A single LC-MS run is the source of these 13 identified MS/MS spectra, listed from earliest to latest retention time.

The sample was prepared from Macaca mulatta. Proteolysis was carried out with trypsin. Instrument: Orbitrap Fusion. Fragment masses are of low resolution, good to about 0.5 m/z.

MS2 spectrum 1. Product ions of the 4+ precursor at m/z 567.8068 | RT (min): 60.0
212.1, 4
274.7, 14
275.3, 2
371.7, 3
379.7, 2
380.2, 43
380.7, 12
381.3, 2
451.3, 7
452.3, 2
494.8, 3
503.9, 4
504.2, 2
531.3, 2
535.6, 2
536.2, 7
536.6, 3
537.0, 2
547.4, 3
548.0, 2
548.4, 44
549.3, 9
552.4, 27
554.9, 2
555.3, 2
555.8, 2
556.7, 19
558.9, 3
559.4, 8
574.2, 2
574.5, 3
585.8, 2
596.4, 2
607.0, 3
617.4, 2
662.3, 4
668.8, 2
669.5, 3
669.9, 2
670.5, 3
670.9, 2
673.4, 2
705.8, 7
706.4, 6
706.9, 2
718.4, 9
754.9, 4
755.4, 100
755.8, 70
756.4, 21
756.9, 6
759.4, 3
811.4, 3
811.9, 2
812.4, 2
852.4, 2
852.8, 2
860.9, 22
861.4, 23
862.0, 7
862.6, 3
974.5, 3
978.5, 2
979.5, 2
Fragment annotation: b10++ at 755.4; y2 at 548.4; y4++ at 380.2; b12++ at 860.9; y2++ at 274.7; y2 iso1 at 549.3; y1 at 451.3; b9++ at 705.8; y3 at 662.3; y4 at 759.4; y9++ at 670.9; y1 iso1 at 452.3
Proposed peptide: [+304.2071]-WHQTADFGYVPNPK[+304.2071]
Certainty: 0.99
Modified residues: a TMTpro tag on the N-terminus and a TMTpro tag on K14
Bond coverage: 6 of 13

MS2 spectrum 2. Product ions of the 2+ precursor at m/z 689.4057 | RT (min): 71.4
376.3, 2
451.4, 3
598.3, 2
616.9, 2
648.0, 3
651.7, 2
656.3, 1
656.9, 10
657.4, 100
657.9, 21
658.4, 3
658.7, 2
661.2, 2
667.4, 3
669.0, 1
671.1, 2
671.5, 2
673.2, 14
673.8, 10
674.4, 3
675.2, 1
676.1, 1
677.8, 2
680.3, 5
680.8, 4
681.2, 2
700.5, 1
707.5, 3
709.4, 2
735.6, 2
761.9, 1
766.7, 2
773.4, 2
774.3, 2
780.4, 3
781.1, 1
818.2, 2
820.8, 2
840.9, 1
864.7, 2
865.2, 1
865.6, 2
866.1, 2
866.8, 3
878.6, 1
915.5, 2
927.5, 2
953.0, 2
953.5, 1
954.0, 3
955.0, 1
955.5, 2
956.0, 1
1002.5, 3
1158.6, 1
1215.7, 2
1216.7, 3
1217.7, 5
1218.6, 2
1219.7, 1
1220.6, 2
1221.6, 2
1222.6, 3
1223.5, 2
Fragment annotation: b4 at 667.4; y6 at 1002.5; b5 at 780.4; y1 at 451.4; y2 at 598.3
Proposed peptide: [+304.2071]-ASGFLM[+15.9949]K[+304.2071]
Certainty: 0.90
Modified residues: a TMTpro tag on the N-terminus, oxidation on M6 and a TMTpro tag on K7
Bond coverage: 4 of 6

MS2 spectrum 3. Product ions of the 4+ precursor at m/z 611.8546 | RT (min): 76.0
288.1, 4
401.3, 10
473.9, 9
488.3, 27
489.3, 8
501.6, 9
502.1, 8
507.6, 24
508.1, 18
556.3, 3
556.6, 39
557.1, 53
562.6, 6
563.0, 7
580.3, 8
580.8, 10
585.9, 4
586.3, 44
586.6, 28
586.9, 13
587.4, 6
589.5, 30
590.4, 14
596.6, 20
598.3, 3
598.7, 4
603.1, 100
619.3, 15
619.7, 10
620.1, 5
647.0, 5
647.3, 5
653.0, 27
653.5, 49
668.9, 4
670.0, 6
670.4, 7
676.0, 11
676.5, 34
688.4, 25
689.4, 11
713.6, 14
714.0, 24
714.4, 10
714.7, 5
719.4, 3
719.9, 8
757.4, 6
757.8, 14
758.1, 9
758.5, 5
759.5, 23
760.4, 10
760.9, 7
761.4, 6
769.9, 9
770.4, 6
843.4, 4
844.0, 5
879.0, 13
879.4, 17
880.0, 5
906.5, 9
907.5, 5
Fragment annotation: y5 at 589.5; y4 at 488.3; y6 at 688.4; y7 at 759.5; b11++ at 879.4; y5 iso1 at 590.4; y6 iso1 at 689.4; y3 at 401.3; y7 iso1 at 760.4; b9++ at 769.9; y8 at 906.5; y4 iso1 at 489.3; y6-H2O at 670.4; y8 iso1 at 907.5; y2 at 288.1; b10++ at 843.4; b8++ at 719.4
Proposed peptide: [+304.2071]-K[+304.2071]EPSQGTTTFAVTSILR
Certainty: 0.99
Modified residues: a TMTpro tag on the N-terminus and a TMTpro tag on K1
Bond coverage: 8 of 16

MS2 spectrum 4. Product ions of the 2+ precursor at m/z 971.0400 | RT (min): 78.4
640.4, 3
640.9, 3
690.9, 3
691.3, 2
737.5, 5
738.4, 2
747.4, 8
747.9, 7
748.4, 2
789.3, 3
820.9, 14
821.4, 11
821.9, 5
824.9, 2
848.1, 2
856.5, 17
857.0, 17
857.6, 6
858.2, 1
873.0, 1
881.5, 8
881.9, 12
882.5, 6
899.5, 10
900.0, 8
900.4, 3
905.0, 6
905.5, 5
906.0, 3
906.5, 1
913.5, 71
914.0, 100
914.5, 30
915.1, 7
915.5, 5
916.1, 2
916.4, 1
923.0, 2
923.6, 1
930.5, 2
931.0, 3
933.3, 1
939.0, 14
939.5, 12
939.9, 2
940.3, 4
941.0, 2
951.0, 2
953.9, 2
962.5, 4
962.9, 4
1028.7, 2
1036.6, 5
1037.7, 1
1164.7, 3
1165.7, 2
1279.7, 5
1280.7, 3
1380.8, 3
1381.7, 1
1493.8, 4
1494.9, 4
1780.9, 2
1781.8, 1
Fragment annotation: b10++ at 913.5; b9++ at 856.5; b8++ at 820.9; b1 at 737.5; b3 at 1036.6; b2-H2O at 905.5; b5 at 1279.7; b7 at 1493.8; b7 iso1 at 1494.9; b5 iso1 at 1280.7; b6 at 1380.8; b4 at 1164.7; b1 iso1 at 738.4; b4 iso1 at 1165.7; b3 iso1 at 1037.7; b6 iso1 at 1381.7
Proposed peptide: [+304.2071]-K[+304.2071]WIQDTIM[+15.9949]ANP
Certainty: 0.99
Modified residues: a TMTpro tag on the N-terminus, a TMTpro tag on K1 and oxidation on M8
Bond coverage: 9 of 10

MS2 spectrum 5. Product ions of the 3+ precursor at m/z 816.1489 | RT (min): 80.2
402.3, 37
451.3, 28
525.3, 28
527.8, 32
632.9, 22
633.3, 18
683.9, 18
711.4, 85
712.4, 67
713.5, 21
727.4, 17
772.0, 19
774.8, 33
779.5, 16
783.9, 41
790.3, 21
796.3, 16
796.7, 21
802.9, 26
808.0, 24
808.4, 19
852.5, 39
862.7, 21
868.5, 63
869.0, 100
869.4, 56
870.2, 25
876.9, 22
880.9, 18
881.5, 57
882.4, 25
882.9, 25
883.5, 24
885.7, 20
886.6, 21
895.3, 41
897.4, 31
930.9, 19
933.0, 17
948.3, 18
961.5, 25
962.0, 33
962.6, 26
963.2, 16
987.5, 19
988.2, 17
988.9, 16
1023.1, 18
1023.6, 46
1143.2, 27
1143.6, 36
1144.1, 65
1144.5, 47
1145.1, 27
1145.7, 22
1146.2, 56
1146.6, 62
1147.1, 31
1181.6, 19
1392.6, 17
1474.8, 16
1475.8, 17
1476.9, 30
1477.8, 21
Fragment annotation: b11++ at 869.0; y6 at 711.4; y8 at 881.5; b9++ at 783.9; y3 at 402.3; y15++ at 962.0; b4++ at 527.8; b2 at 525.3; y8 iso1 at 882.4; b6++ at 632.9; b14++ at 1023.1; y13 at 1392.6; b8++ at 727.4
Proposed peptide: [+304.2071]-GYPK[+304.2071]PLTSLGLPPDVQR
Certainty: 0.95
Modified residues: a TMTpro tag on the N-terminus and a TMTpro tag on K4
Bond coverage: 7 of 16

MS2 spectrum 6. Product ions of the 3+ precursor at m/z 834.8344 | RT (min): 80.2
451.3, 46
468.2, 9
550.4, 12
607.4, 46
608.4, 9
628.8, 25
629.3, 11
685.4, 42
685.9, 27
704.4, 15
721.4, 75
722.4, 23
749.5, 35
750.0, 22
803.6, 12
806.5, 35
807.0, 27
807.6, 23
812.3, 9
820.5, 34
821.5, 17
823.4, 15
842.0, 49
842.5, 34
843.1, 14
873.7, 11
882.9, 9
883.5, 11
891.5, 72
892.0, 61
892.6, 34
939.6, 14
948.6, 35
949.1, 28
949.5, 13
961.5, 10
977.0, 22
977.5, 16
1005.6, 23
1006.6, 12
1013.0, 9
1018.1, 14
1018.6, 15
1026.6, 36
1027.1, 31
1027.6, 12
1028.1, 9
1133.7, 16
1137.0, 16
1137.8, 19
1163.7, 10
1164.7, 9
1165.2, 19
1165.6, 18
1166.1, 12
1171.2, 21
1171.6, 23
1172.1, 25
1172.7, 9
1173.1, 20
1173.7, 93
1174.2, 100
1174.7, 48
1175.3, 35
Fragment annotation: y4 at 721.4; y6 at 891.5; b10++ at 892.0; b9++ at 842.0; y3 at 607.4; y1 at 451.3; b6++ at 685.4; b13++ at 1026.6; b7++ at 749.5; b8++ at 806.5; b11++ at 948.6; y5 at 820.5; b5++ at 628.8; y4 iso1 at 722.4; y7 at 1005.6; b12++ at 977.0; y5 iso1 at 821.5; y8 at 1133.7; y4-NH3 at 704.4; b11-H2O++ at 939.6; y2 at 550.4; y7 iso1 at 1006.6; y12++ at 961.5; b1 at 468.2; y3 iso1 at 608.4
Proposed peptide: [+304.2071]-YLNK[+304.2071]EIQNAVNGVK[+304.2071]
Certainty: 0.99
Modified residues: a TMTpro tag on the N-terminus, a TMTpro tag on K4 and a TMTpro tag on K14
Bond coverage: 11 of 13
Species: Macaca mulatta

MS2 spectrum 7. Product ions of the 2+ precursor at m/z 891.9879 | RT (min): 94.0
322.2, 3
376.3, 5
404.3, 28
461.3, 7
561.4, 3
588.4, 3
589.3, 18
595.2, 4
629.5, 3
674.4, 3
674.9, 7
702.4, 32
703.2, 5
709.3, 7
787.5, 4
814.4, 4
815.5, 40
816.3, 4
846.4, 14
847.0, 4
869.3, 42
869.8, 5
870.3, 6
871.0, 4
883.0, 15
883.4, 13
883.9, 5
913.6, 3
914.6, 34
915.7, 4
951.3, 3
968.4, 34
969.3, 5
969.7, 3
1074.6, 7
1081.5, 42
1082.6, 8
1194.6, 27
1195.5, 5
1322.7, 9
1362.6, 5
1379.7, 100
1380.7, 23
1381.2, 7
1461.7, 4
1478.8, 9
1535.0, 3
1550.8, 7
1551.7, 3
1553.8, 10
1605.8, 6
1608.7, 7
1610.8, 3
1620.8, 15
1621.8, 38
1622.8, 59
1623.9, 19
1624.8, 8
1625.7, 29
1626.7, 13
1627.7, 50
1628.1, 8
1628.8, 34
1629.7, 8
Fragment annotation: y11 at 1379.7; y6 at 869.3; y8 at 1081.5; b5 at 815.5; b6 at 914.6; y7 at 968.4; b4 at 702.4; b1 at 404.3; y9 at 1194.6; y11 iso1 at 1380.7; b3 at 589.3; precursor-H2O++ at 883.0; y10 at 1322.7; y8 iso1 at 1082.6; b2 at 461.3; y5 at 709.3; b7 at 1074.6; y7 iso1 at 969.3; a1 at 376.3; y9 iso1 at 1195.5; y11-NH3 at 1362.6; a5 at 787.5; b5 iso1 at 816.3; y4 at 595.2; b6 iso1 at 915.7; b10 at 1461.7; a3 at 561.4; a4 at 674.4; y7-NH3 at 951.3; y2 at 322.2
Proposed peptide: [+304.2071]-VGQLLVC[+57.0215]NC[+57.0215]IFR
Certainty: 0.99
Modified residues: a TMTpro tag on the N-terminus, carbamidomethylation on C7 and carbamidomethylation on C9
Bond coverage: 9 of 11

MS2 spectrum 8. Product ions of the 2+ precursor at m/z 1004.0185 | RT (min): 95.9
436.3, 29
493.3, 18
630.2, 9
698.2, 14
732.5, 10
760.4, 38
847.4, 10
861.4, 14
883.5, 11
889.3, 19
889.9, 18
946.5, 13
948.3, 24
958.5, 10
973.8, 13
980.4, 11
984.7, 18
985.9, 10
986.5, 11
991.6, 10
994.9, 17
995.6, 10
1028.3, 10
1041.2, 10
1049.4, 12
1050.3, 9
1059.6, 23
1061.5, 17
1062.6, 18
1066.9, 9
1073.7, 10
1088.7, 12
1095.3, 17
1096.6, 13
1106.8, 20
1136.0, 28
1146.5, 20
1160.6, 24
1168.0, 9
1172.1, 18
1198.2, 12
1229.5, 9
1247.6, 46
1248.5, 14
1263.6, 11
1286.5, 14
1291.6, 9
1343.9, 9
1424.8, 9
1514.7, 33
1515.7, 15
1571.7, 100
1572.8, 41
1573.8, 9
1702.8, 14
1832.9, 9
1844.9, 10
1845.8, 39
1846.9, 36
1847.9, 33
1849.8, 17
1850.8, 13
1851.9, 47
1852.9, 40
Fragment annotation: y14 at 1571.7; y10 at 1247.6; y14 iso1 at 1572.8; b5 at 760.4; y13 at 1514.7; b1 at 436.3; y9 at 1160.6; y7 at 948.3; b8 at 1059.6; b9 at 1146.5; b2 at 493.3; precursor-H2O++ at 994.9; y8 at 1061.5; y13 iso1 at 1515.7; y5 at 698.2; y6 at 861.4; y10 iso1 at 1248.5; b7 at 946.5; b6 at 847.4; a5 at 732.5; b14 at 1832.9; y10-H2O at 1229.5; b10-H2O at 1291.6
Proposed peptide: [+304.2071]-MGPGLSVLSYTYVC[+57.0215]R
Certainty: 0.99
Modified residues: a TMTpro tag on the N-terminus and carbamidomethylation on C14
Bond coverage: 9 of 14

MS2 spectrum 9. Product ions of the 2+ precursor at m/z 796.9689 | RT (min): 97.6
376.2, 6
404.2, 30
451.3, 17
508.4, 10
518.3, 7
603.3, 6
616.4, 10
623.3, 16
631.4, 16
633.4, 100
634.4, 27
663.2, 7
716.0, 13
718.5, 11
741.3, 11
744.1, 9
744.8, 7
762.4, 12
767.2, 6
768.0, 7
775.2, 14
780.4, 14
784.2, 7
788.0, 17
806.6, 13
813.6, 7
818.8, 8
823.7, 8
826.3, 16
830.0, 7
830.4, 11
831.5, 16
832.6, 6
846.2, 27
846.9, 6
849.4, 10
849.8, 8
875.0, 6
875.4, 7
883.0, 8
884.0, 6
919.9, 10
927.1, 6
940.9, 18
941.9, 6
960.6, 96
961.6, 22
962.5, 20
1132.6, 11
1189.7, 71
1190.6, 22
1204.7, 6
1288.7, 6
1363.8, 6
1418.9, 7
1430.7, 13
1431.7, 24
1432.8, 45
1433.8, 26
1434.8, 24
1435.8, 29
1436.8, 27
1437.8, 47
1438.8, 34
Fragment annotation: y5 at 633.4; b7 at 960.6; y11 at 1189.7; b1 at 404.2; y5 iso1 at 634.4; y11 iso1 at 1190.6; b7 iso1 at 961.6; y8 at 962.5; precursor-H2O++ at 788.0; b6 at 831.5; b4 at 631.4; y6 at 762.4; y10 at 1132.6; b5 at 718.5; y5-NH3 at 616.4; b6-H2O at 813.6; y7 at 875.4; b11 at 1418.9; b9 at 1204.7; b6 iso1 at 832.6; a1 at 376.2
Proposed peptide: [+304.2071]-VGGLSLEPFLTR
Certainty: 0.99
Modified residues: a TMTpro tag on the N-terminus
Bond coverage: 8 of 11

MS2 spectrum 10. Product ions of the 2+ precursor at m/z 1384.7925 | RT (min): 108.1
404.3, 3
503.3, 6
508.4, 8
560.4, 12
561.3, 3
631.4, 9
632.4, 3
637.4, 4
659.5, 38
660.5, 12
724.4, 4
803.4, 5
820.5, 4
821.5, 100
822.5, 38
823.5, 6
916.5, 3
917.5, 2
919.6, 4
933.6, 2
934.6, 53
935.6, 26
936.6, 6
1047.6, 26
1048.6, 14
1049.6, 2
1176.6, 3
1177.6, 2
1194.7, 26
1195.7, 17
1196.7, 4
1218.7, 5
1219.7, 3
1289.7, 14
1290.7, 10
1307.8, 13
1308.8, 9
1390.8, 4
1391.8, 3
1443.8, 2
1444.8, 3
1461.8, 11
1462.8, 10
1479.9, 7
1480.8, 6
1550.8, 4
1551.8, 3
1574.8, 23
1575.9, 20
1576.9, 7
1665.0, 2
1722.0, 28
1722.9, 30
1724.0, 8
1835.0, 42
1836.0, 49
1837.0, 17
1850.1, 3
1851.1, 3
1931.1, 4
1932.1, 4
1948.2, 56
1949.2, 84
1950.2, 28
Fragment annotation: y5 at 821.5; b16 at 1948.2; y6 at 934.6; b15 iso1 at 1836.0; b15 at 1835.0; y5 iso1 at 822.5; b4 at 659.5; y14 or b14 at 1722.0; b7 or y7 at 1047.6; y6 iso1 at 935.6; y8 at 1194.7; b13 at 1574.8; b13 iso1 at 1575.9; y8 iso1 at 1195.7; b10 at 1289.7; y9 at 1307.8; b3 at 560.4; b4 iso1 at 660.5; b12 at 1461.8; b12 iso1 at 1462.8; b10 iso1 at 1290.7; y9 iso1 at 1308.8; a4 at 631.4; y2 at 508.4; y11 at 1479.9; y11 iso1 at 1480.8; b2 at 503.3; y5-H2O at 803.4; b9 at 1218.7; b11 at 1390.8; y3 at 637.4; y4 at 724.4; y12 at 1550.8; b16-NH3 iso1 at 1932.1; b16-NH3 at 1931.1; b6 at 919.6; y8-H2O at 1176.6; b9 iso1 at 1219.7; y12 iso1 at 1551.8; b1 at 404.3; b3 iso1 at 561.3; b11 iso1 at 1391.8; b12-NH3 at 1444.8; y15 iso1 at 1851.1; y15 at 1850.1; b12-H2O at 1443.8; y13 at 1665.0
Proposed peptide: [+304.2071]-VVGVPYQGNATALFILPSEGK[+304.2071]
Certainty: 0.99
Modified residues: a TMTpro tag on the N-terminus and a TMTpro tag on K21
Bond coverage: 16 of 20

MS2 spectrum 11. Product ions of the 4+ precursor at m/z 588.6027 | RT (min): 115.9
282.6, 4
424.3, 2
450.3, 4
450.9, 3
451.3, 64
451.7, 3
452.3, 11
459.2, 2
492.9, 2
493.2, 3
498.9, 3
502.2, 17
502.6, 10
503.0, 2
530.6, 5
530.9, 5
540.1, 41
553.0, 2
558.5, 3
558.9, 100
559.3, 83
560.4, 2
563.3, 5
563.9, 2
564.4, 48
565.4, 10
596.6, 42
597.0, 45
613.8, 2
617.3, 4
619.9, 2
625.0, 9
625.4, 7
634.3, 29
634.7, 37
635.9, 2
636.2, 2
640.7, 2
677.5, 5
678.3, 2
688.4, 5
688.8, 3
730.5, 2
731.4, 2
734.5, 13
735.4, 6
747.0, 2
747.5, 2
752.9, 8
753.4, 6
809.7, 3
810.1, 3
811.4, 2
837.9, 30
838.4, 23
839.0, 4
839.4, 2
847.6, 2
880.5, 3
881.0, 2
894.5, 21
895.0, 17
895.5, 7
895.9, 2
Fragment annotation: b12+++ at 559.3; y1 at 451.3; y2 at 564.4; b13+++ at 597.0; b11+++ at 540.1; b14+++ at 634.7; b12++ at 837.9; b13++ or y13-H2O++ at 894.5; b10+++ at 502.2; y4 at 734.5; y2 iso1 at 565.4; b10++ at 752.9; y4 iso1 at 735.4; y3 at 677.5; b7++ at 563.3; b9++ at 688.4; b3 at 617.3; b11++ at 809.7; b4 at 730.5; y3 iso1 at 678.3
Proposed peptide: [+304.2071]-LQAIEHELHELGLLK[+304.2071]
Certainty: 0.99
Modified residues: a TMTpro tag on the N-terminus and a TMTpro tag on K15
Bond coverage: 9 of 14
Species: Macaca mulatta

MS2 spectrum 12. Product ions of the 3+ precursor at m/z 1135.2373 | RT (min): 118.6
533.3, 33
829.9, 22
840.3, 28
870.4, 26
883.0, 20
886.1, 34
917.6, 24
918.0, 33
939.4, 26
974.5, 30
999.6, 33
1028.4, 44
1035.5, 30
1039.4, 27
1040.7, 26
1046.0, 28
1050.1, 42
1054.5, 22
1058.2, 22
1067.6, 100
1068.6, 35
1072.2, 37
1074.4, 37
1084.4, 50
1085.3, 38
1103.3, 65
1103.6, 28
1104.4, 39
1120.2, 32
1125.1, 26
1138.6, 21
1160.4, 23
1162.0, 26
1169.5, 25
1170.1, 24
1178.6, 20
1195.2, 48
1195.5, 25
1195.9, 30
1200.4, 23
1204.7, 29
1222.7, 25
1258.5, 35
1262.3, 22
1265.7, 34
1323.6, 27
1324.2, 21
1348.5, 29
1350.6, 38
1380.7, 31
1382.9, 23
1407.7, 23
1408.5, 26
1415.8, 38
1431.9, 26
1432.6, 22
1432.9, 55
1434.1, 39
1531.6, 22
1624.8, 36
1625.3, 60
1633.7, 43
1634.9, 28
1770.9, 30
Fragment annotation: b6 at 1067.6; y8 at 1084.4; b11 at 1633.7; b8 at 1350.6; y8 iso1 at 1085.3; b6 iso1 at 1068.6; y14++ at 886.1; b2 at 533.3; y14 at 1770.9; b15++ at 1035.5; b11 iso1 at 1634.9; a6 at 1039.4; b5 at 939.4; y11 at 1431.9; y6 at 870.4; y19++ at 1169.5; b9 at 1407.7
Proposed peptide: [+304.2071]-LDENYQPWGPEPELPLHTLFFNTWR
Certainty: 0.90
Modified residues: a TMTpro tag on the N-terminus
Bond coverage: 10 of 24

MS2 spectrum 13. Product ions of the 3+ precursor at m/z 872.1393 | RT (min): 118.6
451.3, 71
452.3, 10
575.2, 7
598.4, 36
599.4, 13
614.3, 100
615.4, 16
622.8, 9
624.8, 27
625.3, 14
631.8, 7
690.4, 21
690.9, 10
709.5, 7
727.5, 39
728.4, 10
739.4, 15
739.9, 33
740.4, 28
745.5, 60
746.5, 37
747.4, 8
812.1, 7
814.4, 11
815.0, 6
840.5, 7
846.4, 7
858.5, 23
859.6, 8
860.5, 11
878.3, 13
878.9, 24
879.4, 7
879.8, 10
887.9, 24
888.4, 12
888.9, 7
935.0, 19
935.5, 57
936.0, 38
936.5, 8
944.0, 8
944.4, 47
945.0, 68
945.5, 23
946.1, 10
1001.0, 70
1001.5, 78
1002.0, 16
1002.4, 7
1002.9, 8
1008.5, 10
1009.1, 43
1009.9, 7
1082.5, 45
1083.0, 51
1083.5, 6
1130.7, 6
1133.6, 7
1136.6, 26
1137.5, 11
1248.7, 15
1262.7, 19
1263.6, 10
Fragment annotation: y2 at 614.3; b16++ at 1001.5; y1 at 451.3; b15++ at 945.0; b15-H2O++ at 935.5; b17++ at 1083.0; y3 at 727.5; y12++ or b14-H2O++ at 878.9; b14++ at 887.9; b6 at 858.5; b10 at 1262.7; y2 iso1 at 615.4; b13++ at 814.4; y3 iso1 at 728.4; b10 iso1 at 1263.6; y1 iso1 at 452.3; b10-H2O++ at 622.8; b6 iso1 at 859.6; y3-H2O at 709.5; b10++ at 631.8
Proposed peptide: [+304.2071]-NGPVEGAFSVYSDFLLYK[+304.2071]
Certainty: 0.90
Modified residues: a TMTpro tag on the N-terminus and a TMTpro tag on K18
Bond coverage: 7 of 17